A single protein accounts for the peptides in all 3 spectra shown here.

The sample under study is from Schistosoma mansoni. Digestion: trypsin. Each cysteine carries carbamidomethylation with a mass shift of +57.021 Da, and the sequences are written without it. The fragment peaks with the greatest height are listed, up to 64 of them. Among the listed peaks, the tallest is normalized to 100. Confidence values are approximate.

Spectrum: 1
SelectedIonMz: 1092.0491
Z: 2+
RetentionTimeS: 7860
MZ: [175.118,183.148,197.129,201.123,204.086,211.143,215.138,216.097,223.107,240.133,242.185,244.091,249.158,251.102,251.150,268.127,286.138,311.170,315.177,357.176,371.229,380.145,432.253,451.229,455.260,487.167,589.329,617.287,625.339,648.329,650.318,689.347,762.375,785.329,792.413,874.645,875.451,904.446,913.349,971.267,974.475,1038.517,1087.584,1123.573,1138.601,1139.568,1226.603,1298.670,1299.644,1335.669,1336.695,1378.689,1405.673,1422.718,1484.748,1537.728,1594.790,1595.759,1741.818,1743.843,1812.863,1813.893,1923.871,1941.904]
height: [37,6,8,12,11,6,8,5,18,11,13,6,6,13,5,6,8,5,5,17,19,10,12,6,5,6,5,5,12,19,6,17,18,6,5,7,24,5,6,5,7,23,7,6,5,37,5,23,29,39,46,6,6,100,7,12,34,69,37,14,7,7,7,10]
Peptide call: LKEAFGDSPVTYLNSELSGR (confidence 0.99)
Assigned peaks:
y13 1422.718
y12 1335.669
y1 175.118
y10 1139.568
y16 1741.818
y15 1594.790
y8 875.451
y9 1038.517
y6 648.329
b3 371.229
y7 762.375
b2 242.185
VT internal 201.123
y4 432.253
y14 1537.728
y18 1941.904
PV internal 197.129
y18-H2O 1923.871
y17 1812.863
y13-NH3 1405.673
b5 589.329

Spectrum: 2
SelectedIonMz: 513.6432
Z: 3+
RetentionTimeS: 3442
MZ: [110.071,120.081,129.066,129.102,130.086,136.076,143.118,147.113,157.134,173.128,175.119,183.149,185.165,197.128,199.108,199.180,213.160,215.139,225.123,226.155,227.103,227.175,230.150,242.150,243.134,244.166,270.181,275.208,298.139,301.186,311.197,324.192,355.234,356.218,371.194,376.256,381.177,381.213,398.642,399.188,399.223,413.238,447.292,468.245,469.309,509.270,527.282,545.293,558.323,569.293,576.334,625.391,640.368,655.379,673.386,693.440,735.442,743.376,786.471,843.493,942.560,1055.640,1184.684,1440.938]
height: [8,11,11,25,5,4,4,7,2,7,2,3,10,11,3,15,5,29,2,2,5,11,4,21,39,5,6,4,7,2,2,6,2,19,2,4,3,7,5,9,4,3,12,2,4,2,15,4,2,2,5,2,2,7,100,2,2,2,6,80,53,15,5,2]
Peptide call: GALLEIVGLPEATKK (confidence 0.99)
Assigned peaks:
y6 673.386
y8 843.493
y9 942.560
LE internal 243.134
LE-CO internal 215.139
y1-H2O 129.102
b3 242.150
LLE internal 356.218
y10 1055.640
PEATK internal 527.282
LL-CO internal 199.180
y4 447.292
LL internal 227.175
b2 129.066
IV-CO internal 185.165
PEAT internal 399.188
y6-H2O 655.379
y1 147.113
PEA internal 298.139
IVG internal 270.181
y7 786.471
PE internal 227.103
IV internal 213.160
y11 1184.684
y1-NH3 130.086
y5 576.334
EIVG internal 399.223
y3 376.256
TK internal 230.150
y2 275.208
PE-CO internal 199.108
b8-H2O 735.442
LE-H2O internal 225.123
y5-H2O 558.323
b4 355.234
ATK internal 301.186

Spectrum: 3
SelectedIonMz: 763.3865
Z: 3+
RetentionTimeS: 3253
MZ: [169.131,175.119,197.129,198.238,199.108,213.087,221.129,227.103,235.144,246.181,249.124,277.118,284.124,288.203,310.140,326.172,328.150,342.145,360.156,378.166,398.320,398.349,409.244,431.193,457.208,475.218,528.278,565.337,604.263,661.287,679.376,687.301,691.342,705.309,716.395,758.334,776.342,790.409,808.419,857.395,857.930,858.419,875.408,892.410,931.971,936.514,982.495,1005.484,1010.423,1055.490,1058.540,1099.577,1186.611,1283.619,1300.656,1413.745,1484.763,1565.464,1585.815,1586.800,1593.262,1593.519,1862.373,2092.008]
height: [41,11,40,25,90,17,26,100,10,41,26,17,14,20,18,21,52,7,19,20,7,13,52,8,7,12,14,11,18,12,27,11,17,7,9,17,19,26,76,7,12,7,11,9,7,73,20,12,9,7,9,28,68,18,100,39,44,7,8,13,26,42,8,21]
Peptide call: VPETFETALNSYKENGVYVK (confidence 0.99)
Assigned peaks:
y11 1300.656
PE internal 227.103
PE-CO internal 199.108
y7 808.419
y8 936.514
y10 1186.611
PET internal 328.150
y3 409.244
y13 1484.763
y2 246.181
a2 169.131
b2 197.129
y12 1413.745
y9 1099.577
y6 679.376
TF-CO internal 221.129
y7-H2O 790.409
TF internal 249.124
b3 326.172
y18 2092.008
ETF internal 378.166
ETF-H2O internal 360.156
y11-NH3 1283.619
PETFE internal 604.263
PET-H2O internal 310.140
FE internal 277.118
PETF internal 475.218
y15++ 857.930
y5 565.337
b8 875.408
y14 1585.815
b8-H2O 857.395
PETFET internal 705.309

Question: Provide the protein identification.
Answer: Lupus la ribonucleoprotein, putative (C4QIH2).

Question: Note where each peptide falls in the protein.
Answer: VPETFETALNSYKENGVYVK (89-108), GALLEIVGLPEATKK (220-234), LKEAFGDSPVTYLNSELSGR (310-329).

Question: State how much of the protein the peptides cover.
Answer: The sequence coverage is 55 of 372 residues, equal to 15%.